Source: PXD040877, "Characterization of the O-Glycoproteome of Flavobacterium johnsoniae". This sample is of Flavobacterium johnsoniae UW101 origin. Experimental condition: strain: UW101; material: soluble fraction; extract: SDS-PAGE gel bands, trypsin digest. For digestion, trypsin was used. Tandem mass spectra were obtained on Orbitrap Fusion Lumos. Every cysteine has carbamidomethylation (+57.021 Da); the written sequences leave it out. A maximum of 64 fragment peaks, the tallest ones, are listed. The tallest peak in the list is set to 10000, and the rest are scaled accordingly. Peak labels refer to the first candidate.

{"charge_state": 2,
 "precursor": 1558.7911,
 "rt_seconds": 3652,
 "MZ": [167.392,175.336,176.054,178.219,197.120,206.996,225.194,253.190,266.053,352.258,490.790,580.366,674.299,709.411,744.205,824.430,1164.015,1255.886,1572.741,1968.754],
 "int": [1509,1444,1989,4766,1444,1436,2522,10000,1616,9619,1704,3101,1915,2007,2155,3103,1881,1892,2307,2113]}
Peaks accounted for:
253.190,b2 +(+26.02)-LL
352.258,b3 +V
580.366,b5 +ID
709.411,b6 +E
824.430,b7 +D
225.194,a2
Match: (+26.02)-LLVIDEDVPGGASAYILQQILEEQDAYK [low]
Neutral mass: 3115.568 Da